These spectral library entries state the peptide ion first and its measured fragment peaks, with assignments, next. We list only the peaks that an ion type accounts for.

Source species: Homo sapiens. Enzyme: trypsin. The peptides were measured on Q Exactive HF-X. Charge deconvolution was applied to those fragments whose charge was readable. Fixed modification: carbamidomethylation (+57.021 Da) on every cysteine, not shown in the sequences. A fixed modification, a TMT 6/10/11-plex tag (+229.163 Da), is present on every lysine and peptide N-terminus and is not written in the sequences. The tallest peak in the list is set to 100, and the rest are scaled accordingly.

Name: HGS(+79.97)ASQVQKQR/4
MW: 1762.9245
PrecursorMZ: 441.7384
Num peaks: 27
101.0709 16 imm(Q)
110.0713 21 imm(H)
112.0869 16 imm(R-NH3)
158.0925 11 y1-NH3
175.1191 100 y1
184.1185 82 b1++
212.6289 16 b2++
216.0982 12 int SQ
230.1705 93 whole tag
247.1400 66 b3-H3PO4++
339.2344 11 a1
367.2292 29 b1
424.2507 9 b2
493.2729 19 b3-H3PO4
543.3194 8 y7-NH3++
564.3096 47 b4-H3PO4
651.3413 9 b5-H3PO4
660.4358 10 y3
771.4667 19 y4-NH3
788.4946 45 y4
887.5632 93 y5
998.5952 58 y6-NH3
1015.6206 44 y6
1102.6544 77 y7
1173.6910 12 y8
1242.7128 10 y9-H3PO4
1299.7335 8 y10-H3PO4
Probability correct: 99%

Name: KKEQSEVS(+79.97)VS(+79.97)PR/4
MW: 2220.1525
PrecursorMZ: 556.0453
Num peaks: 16
112.0870 5 imm(R-NH3)
175.1191 25 y1
230.1705 100 whole tag
255.1454 5 y2-NH3
272.1721 55 y2
440.2618 6 y4-H3PO4
559.4335 5 a1
1073.7289 12 b3
1173.7937 6 a4
1201.7875 9 b4
1260.8260 6 a5
1288.8208 10 b5
1389.8683 28 a6
1417.8625 45 b6
1516.9313 12 b7
1585.9530 29 b8-H3PO4
Probability correct: 99%

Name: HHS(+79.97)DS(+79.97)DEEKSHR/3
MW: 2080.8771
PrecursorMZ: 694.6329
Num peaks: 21
110.0714 41 imm(H)
112.0871 21 imm(R-NH3)
157.1090 9 y1-H2O
158.0928 7 y1-NH3
175.1194 95 y1
230.1709 100 whole tag
312.1788 8 y2
339.2348 20 a1
367.2300 68 b1
399.2118 6 y3
476.2947 7 a2
504.2893 16 b2
573.3101 10 b3-H3PO4
688.3381 14 b4-H3PO4
756.4693 27 y4
885.5131 16 y5
996.5437 23 y6-H2O
1014.5555 74 y6
1129.5804 15 y7
1198.6044 41 y8-H3PO4
1313.6337 14 y9-H3PO4
Probability correct: 99%